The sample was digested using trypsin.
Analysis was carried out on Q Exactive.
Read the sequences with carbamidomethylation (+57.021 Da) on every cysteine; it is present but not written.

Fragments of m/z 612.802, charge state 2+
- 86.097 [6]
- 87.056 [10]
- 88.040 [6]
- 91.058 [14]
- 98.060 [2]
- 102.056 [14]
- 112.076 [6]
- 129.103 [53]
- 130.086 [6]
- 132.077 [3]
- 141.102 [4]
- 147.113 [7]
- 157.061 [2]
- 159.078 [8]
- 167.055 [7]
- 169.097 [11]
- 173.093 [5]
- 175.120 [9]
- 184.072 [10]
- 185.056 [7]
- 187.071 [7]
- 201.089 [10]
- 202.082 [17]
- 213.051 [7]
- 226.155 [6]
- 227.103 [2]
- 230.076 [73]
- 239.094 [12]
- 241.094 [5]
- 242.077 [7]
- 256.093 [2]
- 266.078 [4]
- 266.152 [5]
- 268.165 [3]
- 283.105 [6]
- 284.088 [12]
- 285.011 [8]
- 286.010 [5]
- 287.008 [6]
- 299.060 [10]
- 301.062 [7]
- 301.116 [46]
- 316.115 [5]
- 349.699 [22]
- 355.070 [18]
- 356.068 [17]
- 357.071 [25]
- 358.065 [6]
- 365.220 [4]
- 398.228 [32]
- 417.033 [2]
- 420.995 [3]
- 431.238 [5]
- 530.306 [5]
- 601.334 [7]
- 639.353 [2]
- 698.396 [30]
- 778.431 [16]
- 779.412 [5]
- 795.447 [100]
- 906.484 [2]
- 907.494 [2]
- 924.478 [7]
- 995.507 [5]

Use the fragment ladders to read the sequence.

The uncharged mass of the precursor at m/z 612.802 (2+) is 1223.589 Da.

From the C-terminus, the y series, with water plus one proton (19.018) as its origin:
y1 175.120: +156.102 = R
y3 431.238: +256.118 = tentatively Q + Q
y4 530.306: +99.068 = V
y5 601.334: +71.028 = A
y6 698.396: +97.062 = P
y7 795.447: +97.051 = P
y8 924.478: +129.031 = E
y9 995.507: +71.029 = A
Mass difference, last y ion to MH+: 229.09 = a gap that may be D + N, or Q + T (this step gives no order)

b ladder from the N-terminus, baseline proton = 1.007:
b2 230.076: +229.069 = a gap that may be D + N (this step gives no order)
b3 301.116: +71.040 = A

Partial sequence: [gap 229.069]AEPPAV[gap 256.118]R.

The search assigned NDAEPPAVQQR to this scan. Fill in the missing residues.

229.069 = ND (calculated 229.070)
256.118 = QQ (calculated 256.117)
The whole peptide comes to 1223.589 Da, against 1223.589 measured.

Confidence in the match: 99%
Peak assignments:
mz,ion
87.056,a1
88.040,D immonium
102.056,E immonium
141.102,PA-CO internal
159.078,DA-CO internal
169.097,PA internal
173.093,AE-CO internal
175.120,y1
187.071,DA internal
201.089,AE internal
202.082,a2
213.051,b2-NH3
227.103,EP internal
230.076,b2
266.152,PPA internal
268.165,PAV internal
283.105,b3-H2O
284.088,b3-NH3
301.116,b3
316.115,DAE internal
349.699,y6^2
365.220,PPAV internal
398.228,y7^2
431.238,y3
530.306,y4
601.334,y5
698.396,y6
778.431,y7-NH3
795.447,y7
906.484,y8-H2O
907.494,y8-H2O M+1
924.478,y8
995.507,y9